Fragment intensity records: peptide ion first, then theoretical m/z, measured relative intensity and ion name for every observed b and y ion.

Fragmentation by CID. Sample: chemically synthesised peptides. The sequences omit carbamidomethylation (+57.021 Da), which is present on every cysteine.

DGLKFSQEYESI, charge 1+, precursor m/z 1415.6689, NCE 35
(561.303 11.0) [b5],(648.335 8.0) [b6],(768.341 2.0) [y6],(776.394 10.0) [b7],(855.373 2.0) [y7]
(905.436 22.0) [b8],(1002.441 5.0) [y8],(1068.500 26.0) [b9],(1130.536 21.0) [y9],(1197.542 63.0) [b10]
(1243.620 6.0) [y10],(1284.574 42.0) [b11],(1300.642 100.0) [y11]

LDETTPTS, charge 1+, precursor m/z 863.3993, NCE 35
(304.150 31.5) [y3],(358.161 4.3) [b3],(405.198 9.8) [y4],(459.209 2.2) [b4],(506.246 10.9) [y5]
(560.256 100.0) [b5],(635.288 4.3) [y6],(657.309 3.3) [b6],(758.357 22.8) [b7]

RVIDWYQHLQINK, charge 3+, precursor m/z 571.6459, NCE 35
(242.648 2.0) [b4++],(251.653 2.0) [y4++],(256.177 4.0) [b2],(261.156 7.0) [y2],(369.261 5.0) [b3]
(374.240 6.0) [y3],(376.724 14.0) [y6++],(417.219 3.0) [b6++],(440.754 7.0) [y7++],(481.248 18.0) [b7++]
(484.288 65.0) [b4],(502.298 11.0) [y4],(522.285 8.0) [y8++],(549.778 21.0) [b8++],(606.320 28.0) [b9++]
(615.382 100.0) [y5],(670.367 78.0) [b5],(672.838 3.0) [y10++],(726.891 28.0) [b11++],(729.380 2.0) [y11++]
(752.441 26.0) [y6],(778.915 1.0) [y12++],(783.912 64.0) [b12++],(833.430 14.0) [b6],(880.500 7.0) [y7]
(961.489 19.0) [b7],(1043.563 2.0) [y8],(1098.548 3.0) [b8],(1211.632 3.0) [b9]

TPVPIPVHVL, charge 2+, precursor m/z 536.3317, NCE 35
(199.108 11.0) [b2],(231.170 3.0) [y2],(298.176 41.0) [b3],(339.221 2.0) [y6++],(368.229 4.0) [y3]
(387.747 11.0) [y7++],(395.229 1.0) [b4],(421.250 18.0) [b8++],(437.281 41.0) [y8++],(470.784 35.0) [b9++]
(485.808 5.0) [y9++],(508.313 23.0) [b5],(564.350 22.0) [y5],(677.434 4.0) [y6],(704.434 3.0) [b7]
(774.487 100.0) [y7],(841.493 6.0) [b8],(873.556 7.0) [y8],(940.561 3.0) [b9]

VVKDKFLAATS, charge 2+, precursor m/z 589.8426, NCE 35
(199.144 14.0) [b2],(207.098 12.0) [y2],(278.135 3.0) [y3],(327.239 4.0) [b3],(349.172 3.0) [y4]
(359.218 2.0) [b6++],(369.213 5.0) [y7++],(415.760 3.0) [b7++],(426.727 2.0) [y8++],(442.266 15.0) [b4]
(451.279 10.0) [b8++],(462.256 5.0) [y5],(486.797 24.0) [b9++],(490.774 100.0) [y9++],(537.321 60.0) [b10++]
(540.308 23.0) [y10++],(570.361 9.0) [b5],(609.324 4.0) [y6],(717.429 7.0) [b6],(737.419 10.0) [y7]
(830.513 40.0) [b7],(852.446 39.0) [y8],(901.551 36.0) [b8],(972.588 44.0) [b9],(980.541 49.0) [y9]
(1073.635 2.0) [b10]